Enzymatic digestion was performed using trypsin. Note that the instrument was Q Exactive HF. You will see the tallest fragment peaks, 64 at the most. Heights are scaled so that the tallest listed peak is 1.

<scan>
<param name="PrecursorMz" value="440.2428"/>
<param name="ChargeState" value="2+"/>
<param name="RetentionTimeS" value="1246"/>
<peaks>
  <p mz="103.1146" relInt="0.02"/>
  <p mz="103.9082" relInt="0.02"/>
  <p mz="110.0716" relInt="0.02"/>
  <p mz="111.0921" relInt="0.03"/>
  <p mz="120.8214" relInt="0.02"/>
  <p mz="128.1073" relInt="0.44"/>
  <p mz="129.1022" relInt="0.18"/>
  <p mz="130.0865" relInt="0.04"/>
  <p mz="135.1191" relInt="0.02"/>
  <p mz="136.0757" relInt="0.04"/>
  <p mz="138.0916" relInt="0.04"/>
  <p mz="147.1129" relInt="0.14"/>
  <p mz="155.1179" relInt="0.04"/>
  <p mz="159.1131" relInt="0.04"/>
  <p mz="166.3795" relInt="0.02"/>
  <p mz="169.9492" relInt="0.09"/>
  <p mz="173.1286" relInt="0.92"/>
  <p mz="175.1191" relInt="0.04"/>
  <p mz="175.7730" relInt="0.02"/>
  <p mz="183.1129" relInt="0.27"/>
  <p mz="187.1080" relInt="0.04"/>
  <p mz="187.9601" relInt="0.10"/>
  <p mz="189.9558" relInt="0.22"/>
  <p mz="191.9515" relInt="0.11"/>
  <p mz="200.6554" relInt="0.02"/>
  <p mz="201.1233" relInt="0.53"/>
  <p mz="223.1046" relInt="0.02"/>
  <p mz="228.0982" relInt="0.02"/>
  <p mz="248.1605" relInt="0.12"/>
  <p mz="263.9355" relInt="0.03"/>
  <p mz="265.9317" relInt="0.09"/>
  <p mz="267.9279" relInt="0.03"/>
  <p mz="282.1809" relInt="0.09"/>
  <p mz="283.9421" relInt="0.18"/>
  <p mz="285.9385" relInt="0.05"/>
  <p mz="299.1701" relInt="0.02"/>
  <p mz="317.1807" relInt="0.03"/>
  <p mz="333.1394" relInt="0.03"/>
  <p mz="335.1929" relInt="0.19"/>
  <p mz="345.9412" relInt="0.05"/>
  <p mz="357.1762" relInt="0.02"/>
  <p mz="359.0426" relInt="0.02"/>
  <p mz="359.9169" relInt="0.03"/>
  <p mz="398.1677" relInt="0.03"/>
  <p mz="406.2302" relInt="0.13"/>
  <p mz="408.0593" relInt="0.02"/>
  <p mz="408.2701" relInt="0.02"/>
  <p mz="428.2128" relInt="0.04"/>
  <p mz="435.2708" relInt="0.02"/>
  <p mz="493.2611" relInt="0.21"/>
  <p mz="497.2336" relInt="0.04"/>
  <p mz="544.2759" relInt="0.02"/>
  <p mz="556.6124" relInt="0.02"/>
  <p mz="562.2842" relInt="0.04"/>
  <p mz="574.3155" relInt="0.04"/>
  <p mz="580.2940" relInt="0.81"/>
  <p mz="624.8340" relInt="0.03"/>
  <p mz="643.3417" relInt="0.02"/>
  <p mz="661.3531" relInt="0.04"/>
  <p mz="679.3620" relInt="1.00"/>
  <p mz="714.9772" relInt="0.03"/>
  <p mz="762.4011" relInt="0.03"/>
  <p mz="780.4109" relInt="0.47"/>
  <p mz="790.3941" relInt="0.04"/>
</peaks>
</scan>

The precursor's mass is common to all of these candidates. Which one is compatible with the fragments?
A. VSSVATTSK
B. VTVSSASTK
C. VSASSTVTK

B (VTVSSASTK). Count of matched b and y ions: 4 for A, 9 for B and 4 for C.

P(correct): 0.99
Fragment assignments: 129.1022: y1-18, 130.0865: y1-17, 147.1129: y1, 159.1131: internal VS-28, 173.1286: a2, 183.1129: b2-18, 187.1080: internal VS, 201.1233: b2, 248.1605: y2, 282.1809: b3-18, 317.1807: y3-18, 333.1394: internal SSAS, 335.1929: y3, 406.2302: y4, 493.2611: y5, 562.2842: y6-18, 580.2940: y6, 661.3531: y7-18, 679.3620: y7, 762.4011: y8-18, 780.4109: y8